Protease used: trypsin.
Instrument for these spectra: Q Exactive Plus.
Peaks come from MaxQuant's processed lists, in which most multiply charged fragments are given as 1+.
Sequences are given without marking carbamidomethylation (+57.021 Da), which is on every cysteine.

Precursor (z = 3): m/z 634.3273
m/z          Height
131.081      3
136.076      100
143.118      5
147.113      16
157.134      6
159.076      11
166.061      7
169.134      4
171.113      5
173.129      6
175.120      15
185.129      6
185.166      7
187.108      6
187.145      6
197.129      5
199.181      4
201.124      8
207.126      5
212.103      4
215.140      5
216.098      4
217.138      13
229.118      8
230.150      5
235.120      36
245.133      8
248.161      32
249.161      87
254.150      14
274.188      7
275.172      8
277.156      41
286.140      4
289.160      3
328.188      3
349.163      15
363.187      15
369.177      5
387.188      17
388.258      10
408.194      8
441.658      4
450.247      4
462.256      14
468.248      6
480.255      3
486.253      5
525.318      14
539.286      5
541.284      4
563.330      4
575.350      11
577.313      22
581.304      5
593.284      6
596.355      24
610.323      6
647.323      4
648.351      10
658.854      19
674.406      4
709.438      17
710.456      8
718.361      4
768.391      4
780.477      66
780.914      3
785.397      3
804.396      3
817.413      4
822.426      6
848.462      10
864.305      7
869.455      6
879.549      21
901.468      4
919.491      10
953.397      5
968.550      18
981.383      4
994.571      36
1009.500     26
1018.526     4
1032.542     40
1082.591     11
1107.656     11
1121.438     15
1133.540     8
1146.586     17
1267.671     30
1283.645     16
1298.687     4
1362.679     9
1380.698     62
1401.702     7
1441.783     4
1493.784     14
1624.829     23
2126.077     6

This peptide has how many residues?
Its length is 16 residues.

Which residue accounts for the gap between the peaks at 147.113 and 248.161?
The gap is 101.048, which matches threonine (T), residue mass 101.048.

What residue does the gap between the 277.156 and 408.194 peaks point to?
They sit 131.038 apart, and that matches methionine (M) (residue mass 131.040).

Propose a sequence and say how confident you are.
YLMLPHNPNM(+15.99)VIVDTK
Chance of being right: 98%

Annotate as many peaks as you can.
Imm-Y 136.08, y1 147.11, internal PH-28 207.13, internal NP 212.10, internal LM-28 217.14, y2-18 230.15, internal PH 235.12, internal LM 245.13, y2 248.16, a2 249.16, b2 277.16, internal IVD 328.19, internal PHN 349.16, y3 363.19, b3 408.19, y4 462.26, y8(2+) 468.25, y6 674.41, y9-64 968.55, y9 1032.54, y10-64 1082.59, y10 1146.59, y11 1283.65, y12-18 1362.68, y12 1380.70, y13 1493.78, y14 1624.83

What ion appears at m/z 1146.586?
The annotation at m/z 1146.586 is y10, which stands for the last 10 residues (NPNMVIVDTK), charge 1+.

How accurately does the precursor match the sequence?
Computed m/z 634.3268, giving +0.7 ppm error.

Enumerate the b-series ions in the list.
b2 and b3.

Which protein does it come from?
Glycerol dehydrogenase (WP5S18C02_47850, A0A6S5KHI5), residues 140 to 155; the same sequence is also encoded elsewhere (other genes: 7).